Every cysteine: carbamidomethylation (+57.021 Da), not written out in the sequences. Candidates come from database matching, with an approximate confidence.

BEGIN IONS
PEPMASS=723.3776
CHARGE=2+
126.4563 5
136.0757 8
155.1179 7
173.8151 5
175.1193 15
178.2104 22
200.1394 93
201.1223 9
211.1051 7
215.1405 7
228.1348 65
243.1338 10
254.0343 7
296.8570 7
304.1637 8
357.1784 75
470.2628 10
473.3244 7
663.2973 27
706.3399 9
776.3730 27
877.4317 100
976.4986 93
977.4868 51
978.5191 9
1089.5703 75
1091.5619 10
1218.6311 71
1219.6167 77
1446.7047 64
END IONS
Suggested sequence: NIEIVTITEEER (0.99)
Mods: none
Chemical formula: C61H104N16O24
Precursor error: -0.2 ppm
Share of listed intensity explained: 71%
Bonds covered: 8 of 11
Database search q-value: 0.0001
From protein: Zinc finger protein 77-like (LOC113497930, A0A7E5VZM4)
Position in protein: 141-152
Precursor neutral mass: 1444.741 Da
Residues whose order the peaks leave open: N1-I2, T8-E10
Fragment assignments:
877.43,y7
976.50,y8
200.14,a2
357.18,b3
1089.57,y9
1218.63,y10
228.13,b2
776.37,y6
663.30,y5
175.12,y1
470.26,b4
243.13,int. IE
201.12,int. VT
304.16,y2
211.11,b2-17
215.14,int. TI

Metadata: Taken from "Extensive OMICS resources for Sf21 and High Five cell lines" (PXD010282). The study's record names Spodoptera frugiperda and Trichoplusia ni. The sample: strain: High Five; material: cells; extract: tryptic peptides, high pH reversed-phase prefractionated; method: MaxQuant Andromeda peak list, HCD FTMS. The digesting enzyme was trypsin. Fragment m/z values are singly charged equivalents where a charge could be assigned, and as recorded otherwise.